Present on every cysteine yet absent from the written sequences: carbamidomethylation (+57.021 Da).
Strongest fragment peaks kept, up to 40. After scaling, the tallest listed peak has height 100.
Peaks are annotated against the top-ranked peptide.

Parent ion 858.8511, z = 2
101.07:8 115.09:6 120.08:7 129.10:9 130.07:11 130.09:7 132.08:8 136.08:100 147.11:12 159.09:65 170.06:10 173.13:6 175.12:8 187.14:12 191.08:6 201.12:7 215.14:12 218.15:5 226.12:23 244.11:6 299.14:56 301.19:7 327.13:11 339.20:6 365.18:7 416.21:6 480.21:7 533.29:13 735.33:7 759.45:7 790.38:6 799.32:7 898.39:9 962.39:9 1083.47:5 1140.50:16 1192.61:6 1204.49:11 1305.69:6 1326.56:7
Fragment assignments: 147.11 = y1 +K, 218.15 = y2 +A, 365.18 = y3 +M(ox), 480.21 = y4 +D, 799.32 = y6 +TW(diox), 962.39 = y7 +Y, 1204.49 = y10 +GGQ, 327.13 = b2 +YY, 129.10 = y1-H2O, 130.09 = y1-NH3, 201.12 = y2-NH3, 301.19 = y3-CH4SO, 416.21 = y4-CH4SO, 735.33 = y6-CH4SO, 898.39 = y7-CH4SO, 1083.47 = y9-CH4SO, 1140.50 = y10-CH4SO, 1326.56 = y11-CH4SO, 299.14 = a2, 244.11 = internal-WG, 101.07 = immonium Q, 136.08 = immonium Y, 159.09 = immonium W
Candidate: YYWGGQYTW(diox)DM(ox)AK, 0.90
PTMs: dioxidation on W9 and oxidation on M11 | Calculated mass: 1715.6926 Da | Share of listed intensity explained: 72% | Bonds covered: 8 of 12 | Precursor neutral mass: 1715.688 Da | Order taken from the database: G4-Q6, T8-W9

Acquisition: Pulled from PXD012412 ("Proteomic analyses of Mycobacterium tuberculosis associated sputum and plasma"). The study covers Mycobacterium tuberculosis and Homo sapiens. Experimental condition: material: blood plasma; extract: FASP tryptic digest. Enzyme used for proteolysis: trypsin. MS instrument: Q Exactive | fragmentation: HCD.